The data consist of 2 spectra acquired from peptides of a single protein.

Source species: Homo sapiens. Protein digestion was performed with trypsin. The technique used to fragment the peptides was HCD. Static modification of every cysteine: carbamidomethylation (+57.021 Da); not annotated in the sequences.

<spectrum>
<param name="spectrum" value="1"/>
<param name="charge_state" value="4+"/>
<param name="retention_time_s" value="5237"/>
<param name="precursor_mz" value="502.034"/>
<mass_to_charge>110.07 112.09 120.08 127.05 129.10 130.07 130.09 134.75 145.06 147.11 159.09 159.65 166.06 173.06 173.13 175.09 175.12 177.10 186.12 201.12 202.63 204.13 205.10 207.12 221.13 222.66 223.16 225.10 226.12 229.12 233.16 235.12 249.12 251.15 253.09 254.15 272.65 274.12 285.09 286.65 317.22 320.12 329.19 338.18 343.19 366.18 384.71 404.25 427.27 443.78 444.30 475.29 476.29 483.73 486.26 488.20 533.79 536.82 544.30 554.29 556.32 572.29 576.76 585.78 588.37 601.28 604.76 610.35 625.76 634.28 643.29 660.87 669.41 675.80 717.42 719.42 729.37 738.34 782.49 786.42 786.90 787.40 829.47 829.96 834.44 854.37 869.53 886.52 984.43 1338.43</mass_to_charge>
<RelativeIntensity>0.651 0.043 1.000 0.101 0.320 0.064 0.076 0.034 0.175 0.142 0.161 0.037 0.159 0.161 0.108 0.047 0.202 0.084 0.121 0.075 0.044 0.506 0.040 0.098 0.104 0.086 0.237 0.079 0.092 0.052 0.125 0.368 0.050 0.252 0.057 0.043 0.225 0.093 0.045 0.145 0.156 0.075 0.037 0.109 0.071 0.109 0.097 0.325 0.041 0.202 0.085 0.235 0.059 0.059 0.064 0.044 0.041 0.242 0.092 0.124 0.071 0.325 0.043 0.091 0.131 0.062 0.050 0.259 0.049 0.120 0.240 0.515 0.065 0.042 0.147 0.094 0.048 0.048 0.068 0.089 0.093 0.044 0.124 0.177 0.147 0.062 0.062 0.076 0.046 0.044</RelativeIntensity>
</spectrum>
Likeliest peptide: PHLSHLTFWSLLELRR
Probability correct: 99%
Marked peaks:
mz,ion
120.08,imm(F)
110.07,imm(H)
660.87,y10(2+)
235.12,b2
572.29,b5
610.35,y9(2+)
251.15,int(HL)
536.82,y8(2+)
223.16,int(HL-CO)
175.12,y1
443.78,y7(2+)
829.96,y13(2+) M+1
159.09,imm(W)
717.42,y11(2+)
286.65,b5(2+)
554.29,b5-H2O
829.47,y13(2+)
338.18,int(HLS)
173.13,int(LS-CO)
221.13,int(TF-CO)
207.12,a2
384.71,b7-H2O(2+)
274.12,int(WS)
544.30,a5
786.42,b7
222.66,y3(2+)
444.30,y3
225.10,int(SH)
201.12,int(LS)
343.19,b6(2+)
556.32,y4-NH3
782.49,y6-NH3
669.41,y5-NH3
869.53,y7-NH3
249.12,int(TF)
112.09,imm(R-NH3)
427.27,y3-NH3

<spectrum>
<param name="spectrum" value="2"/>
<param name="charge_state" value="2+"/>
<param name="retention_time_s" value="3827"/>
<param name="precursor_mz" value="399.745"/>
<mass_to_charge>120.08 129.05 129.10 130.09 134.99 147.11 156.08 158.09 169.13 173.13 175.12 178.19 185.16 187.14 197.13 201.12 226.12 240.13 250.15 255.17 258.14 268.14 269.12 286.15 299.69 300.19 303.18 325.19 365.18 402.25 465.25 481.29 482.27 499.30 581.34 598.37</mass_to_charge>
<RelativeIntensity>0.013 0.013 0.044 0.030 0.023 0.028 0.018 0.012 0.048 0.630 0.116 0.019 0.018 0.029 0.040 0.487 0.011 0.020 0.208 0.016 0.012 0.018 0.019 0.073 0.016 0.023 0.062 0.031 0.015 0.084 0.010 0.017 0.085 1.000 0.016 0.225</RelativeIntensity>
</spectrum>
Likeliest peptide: SLVPVQR
Probability correct: 99%
Marked peaks:
mz,ion
499.30,y4
173.13,a2
201.12,b2
598.37,y5
250.15,y4(2+)
175.12,y1
482.27,y4-NH3
402.25,y3
286.15,y2-NH3
303.18,y2
169.13,int(VP-CO)
197.13,int(VP)
325.19,int(PVQ)
300.19,b3
481.29,y4-H2O
299.69,y5(2+)
581.34,y5-NH3
158.09,y1-NH3

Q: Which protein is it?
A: Band 3 anion transport protein (SLC4A1, P02730).

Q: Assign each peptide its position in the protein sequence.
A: PHLSHLTFWSLLELRR (97-112), SLVPVQR (334-340).

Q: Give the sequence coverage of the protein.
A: A total of 23 of 911 residues (3%).